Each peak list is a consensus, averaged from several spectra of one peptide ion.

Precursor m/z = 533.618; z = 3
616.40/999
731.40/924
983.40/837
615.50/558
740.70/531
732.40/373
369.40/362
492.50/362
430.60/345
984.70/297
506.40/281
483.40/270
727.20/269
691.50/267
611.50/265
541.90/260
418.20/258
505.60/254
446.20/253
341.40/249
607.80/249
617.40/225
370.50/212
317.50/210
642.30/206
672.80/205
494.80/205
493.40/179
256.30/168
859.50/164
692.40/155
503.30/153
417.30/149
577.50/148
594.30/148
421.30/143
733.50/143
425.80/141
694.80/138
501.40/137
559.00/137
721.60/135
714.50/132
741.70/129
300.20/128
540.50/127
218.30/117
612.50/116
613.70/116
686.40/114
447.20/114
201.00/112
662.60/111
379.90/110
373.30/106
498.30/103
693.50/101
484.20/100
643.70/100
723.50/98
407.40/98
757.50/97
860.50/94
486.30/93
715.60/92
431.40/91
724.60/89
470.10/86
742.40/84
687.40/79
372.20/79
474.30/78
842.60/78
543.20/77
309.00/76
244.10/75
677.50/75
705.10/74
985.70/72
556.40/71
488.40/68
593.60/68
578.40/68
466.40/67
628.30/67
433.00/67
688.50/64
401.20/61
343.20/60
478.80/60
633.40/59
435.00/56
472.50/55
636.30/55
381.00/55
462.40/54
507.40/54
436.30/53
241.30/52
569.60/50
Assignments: 218.30 = y2; 317.50 = y3; 446.20 = y4; 616.40 = y6; 731.40 = y7; 859.50 = y8; 430.60 = y8++; 494.80 = y9++; 559.00 = y11++; 256.30 = b3; 369.40 = b4; 483.40 = b5; 540.50 = b6; 611.50 = b7; 740.70 = b8; 435.00 = b9++; 983.40 = b10; 492.50 = b10++; 541.90 = b11++; 577.50 = b12++; 691.50 = b14++; 727.20 = b15++; 714.50 = y7-NH3; 466.40 = b5-NH3; 484.20 = b5 isotope; 612.50 = b7 isotope; 617.40 = y6 isotope; 732.40 = y7 isotope; 741.70 = b8 isotope; 860.50 = y8 isotope
Best match: VGVINGAEQDVAEVAK [0.99]
Formula: C68H115N19O25 | Taxon: Escherichia coli

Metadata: Species of origin: Escherichia coli. The data were collected using CID fragmentation. Expect fragment mass errors of up to 0.5 m/z.